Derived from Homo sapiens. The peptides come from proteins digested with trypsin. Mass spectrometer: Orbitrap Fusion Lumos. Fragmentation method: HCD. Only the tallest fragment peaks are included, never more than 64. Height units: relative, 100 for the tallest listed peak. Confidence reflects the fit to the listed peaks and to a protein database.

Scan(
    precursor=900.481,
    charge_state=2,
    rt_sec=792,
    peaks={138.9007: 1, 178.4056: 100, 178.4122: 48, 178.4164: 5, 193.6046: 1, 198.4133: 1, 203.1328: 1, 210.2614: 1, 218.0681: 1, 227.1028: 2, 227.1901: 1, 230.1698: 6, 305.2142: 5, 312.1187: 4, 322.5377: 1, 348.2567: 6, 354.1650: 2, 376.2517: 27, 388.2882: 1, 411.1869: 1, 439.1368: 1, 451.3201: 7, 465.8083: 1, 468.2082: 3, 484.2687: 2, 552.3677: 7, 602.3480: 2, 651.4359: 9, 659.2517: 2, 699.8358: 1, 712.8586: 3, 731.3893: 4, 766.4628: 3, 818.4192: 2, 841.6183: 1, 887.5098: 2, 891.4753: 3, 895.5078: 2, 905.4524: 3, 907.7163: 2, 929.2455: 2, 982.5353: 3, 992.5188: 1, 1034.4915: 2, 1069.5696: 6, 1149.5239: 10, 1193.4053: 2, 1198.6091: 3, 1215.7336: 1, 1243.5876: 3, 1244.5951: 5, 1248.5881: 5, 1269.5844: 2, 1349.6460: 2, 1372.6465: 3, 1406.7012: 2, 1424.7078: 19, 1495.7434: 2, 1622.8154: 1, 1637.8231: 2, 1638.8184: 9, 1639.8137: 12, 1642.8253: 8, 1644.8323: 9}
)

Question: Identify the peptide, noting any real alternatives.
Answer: {"(tmtpro)-APEESSEDVTK(tmtpro)": "99%"}

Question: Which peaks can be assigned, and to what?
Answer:
m/z 305.2142: whole tag
m/z 348.2567: a1
m/z 376.2517: b1
m/z 451.3201: y1
m/z 552.3677: y2
m/z 602.3480: b3
m/z 651.4359: y3
m/z 659.2517: PEESSE internal
m/z 712.8586: y10²⁺
m/z 731.3893: b4
m/z 766.4628: y4
m/z 818.4192: b5
m/z 891.4753: parent-H2O²⁺
m/z 895.5078: y5
m/z 905.4524: b6
m/z 982.5353: y6
m/z 1034.4915: b7
m/z 1069.5696: y7
m/z 1149.5239: b8
m/z 1198.6091: y8
m/z 1248.5881: b9
m/z 1349.6460: b10
m/z 1406.7012: y10-H2O
m/z 1424.7078: y10

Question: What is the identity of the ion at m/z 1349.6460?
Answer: The ion observed at m/z 1349.6460 is b10. It represents the first 10 residues (APEESSEDVT), charge 1+.